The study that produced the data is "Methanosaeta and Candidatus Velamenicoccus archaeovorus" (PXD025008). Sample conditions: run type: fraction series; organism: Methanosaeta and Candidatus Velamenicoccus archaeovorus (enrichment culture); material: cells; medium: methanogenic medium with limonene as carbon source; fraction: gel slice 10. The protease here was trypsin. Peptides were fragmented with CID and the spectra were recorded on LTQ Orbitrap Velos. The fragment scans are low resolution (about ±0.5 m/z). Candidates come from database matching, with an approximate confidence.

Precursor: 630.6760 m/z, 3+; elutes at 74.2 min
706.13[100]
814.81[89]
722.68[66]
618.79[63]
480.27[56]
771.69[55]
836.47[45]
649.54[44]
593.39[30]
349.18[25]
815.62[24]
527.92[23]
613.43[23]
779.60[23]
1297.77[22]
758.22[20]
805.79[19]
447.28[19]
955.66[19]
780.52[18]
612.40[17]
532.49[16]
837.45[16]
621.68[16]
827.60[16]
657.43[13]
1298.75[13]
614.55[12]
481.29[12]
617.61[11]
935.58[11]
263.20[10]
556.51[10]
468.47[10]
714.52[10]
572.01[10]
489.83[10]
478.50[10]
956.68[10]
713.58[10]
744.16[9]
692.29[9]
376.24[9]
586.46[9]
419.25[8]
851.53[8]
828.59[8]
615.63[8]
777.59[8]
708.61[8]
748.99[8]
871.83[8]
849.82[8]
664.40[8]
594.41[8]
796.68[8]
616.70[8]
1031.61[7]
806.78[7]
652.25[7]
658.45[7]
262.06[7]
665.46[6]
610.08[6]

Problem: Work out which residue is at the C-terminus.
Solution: Residue: arginine (R).

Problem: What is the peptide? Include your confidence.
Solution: YVLAPLGLQVGDAIMSSR (confident, 99%)

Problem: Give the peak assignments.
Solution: [(349.18, "y3"), (480.27, "y4"), (593.39, "y5"), (664.40, "y6"), (836.47, "y8"), (935.58, "y9"), (468.47, "y9++"), (532.49, "y10++"), (617.61, "y12++"), (722.68, "y14++"), (758.22, "y15++"), (263.20, "b2"), (376.24, "b3"), (447.28, "b4"), (657.43, "b6"), (714.52, "b7"), (827.60, "b8"), (955.66, "b9"), (478.50, "b9++"), (527.92, "b10++"), (556.51, "b11++"), (1297.77, "b13"), (649.54, "b13++"), (706.13, "b14++"), (771.69, "b15++"), (713.58, "y14-H2O++"), (748.99, "y15-H2O++"), (814.81, "y16++ or b16++"), (481.29, "y4 isotope"), (594.41, "y5 isotope"), (658.45, "b6 isotope"), (828.59, "b8 isotope"), (837.45, "y8 isotope"), (956.68, "b9 isotope"), (1298.75, "b13 isotope")]

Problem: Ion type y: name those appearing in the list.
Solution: y3, y4, y5, y6, y8, y9, y10, y12, y14 and y15.

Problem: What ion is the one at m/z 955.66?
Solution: The ion observed at m/z 955.66 is b9. It represents the first 9 residues (YVLAPLGLQ), charge 1+.